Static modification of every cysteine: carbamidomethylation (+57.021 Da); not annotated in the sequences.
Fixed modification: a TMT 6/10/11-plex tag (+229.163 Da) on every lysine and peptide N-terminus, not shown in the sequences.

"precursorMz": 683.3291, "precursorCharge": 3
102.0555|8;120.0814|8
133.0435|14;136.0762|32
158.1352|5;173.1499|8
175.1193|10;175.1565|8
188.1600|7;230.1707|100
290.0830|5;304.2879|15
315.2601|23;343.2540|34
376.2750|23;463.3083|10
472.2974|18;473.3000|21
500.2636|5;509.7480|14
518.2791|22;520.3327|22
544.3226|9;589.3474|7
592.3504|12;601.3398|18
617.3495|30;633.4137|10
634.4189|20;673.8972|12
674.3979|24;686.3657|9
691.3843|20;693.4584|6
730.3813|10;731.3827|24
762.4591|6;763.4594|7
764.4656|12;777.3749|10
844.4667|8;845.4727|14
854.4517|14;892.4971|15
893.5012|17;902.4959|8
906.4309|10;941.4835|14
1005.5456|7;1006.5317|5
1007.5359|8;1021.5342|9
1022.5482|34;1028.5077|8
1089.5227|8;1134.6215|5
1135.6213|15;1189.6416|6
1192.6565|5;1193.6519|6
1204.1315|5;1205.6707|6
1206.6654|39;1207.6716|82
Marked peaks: y1 (175.1193) | y4 (544.3226) | y5 (691.3843) | y6 (854.4517) | y7 (941.4835) | y8 (1028.5077) | b3 (518.2791) | b4 (617.3495) | b5 (777.3749) | b6 (906.4309) | b3-H2O (500.2636) | a4 (589.3474) | imm. E (102.0555) | imm. F (120.0814) | imm. C(cam) (133.0435) | imm. Y (136.0762) | whole tag (230.1707)
Interpretation: NSSVCENSSYFQQLR, probability 99%
Modified residues: only the fixed ones
Formula: C83[13C]4H135N24[15N]O30S
Error: +1.1 ppm
Bond coverage: 10 of 14
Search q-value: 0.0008
Protein: 7-methylguanosine phosphate-specific 5'-nucleotidase (Nt5c3b, Q6AYP7)
Residues: 206-220
Taxon: Rattus norvegicus
Order taken from the database: N1-S3, Q12-L14

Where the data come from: The specimen is from Rattus norvegicus. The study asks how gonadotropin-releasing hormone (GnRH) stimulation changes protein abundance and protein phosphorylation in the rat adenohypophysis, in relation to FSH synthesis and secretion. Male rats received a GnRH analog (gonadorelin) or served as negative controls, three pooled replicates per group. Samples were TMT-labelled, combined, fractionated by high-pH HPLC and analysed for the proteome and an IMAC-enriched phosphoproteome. Recorded for this sample: material: adenohypophysis; multiplexed conditions: negative control and GnRH (gonadorelin) treated. The enzyme used for digestion was trypsin. Mass spectrometer: Q Exactive HF. Fragmentation method: HCD.